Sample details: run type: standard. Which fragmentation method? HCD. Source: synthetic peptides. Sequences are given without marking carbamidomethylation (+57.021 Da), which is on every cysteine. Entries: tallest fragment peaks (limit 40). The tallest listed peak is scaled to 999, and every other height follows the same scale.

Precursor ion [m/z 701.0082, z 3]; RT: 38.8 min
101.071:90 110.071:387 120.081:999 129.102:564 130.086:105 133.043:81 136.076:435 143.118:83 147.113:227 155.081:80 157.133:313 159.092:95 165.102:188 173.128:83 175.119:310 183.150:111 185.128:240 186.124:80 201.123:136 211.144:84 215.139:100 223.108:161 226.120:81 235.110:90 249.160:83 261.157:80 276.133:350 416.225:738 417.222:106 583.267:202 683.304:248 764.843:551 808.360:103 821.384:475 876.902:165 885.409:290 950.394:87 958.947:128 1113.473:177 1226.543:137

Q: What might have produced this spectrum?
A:
#1 ALFQLYAENSRGGYDSGPR	99%

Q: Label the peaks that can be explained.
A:
| m/z | ion |
|---|---|
| 101.071 | imm(Q) |
| 120.081 | imm(F) |
| 136.076 | imm(Y) |
| 155.081 | internal GP |
| 157.133 | a2 |
| 165.102 | y3++ |
| 175.119 | y1 |
| 185.128 | b2 |
| 235.110 | internal YA |
| 261.157 | internal LF |
| 276.133 | internal FQ |
| 416.225 | y4 |
| 583.267 | y11++ |
| 683.304 | y13++ |
| 764.843 | y14++ |
| 808.360 | y8 |
| 821.384 | y15++ |
| 876.902 | y16-NH3++ |
| 885.409 | y16++ |
| 958.947 | y17++ |

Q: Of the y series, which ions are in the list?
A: y1, y3, y4, y8, y11, y13, y14, y15, y16 and y17.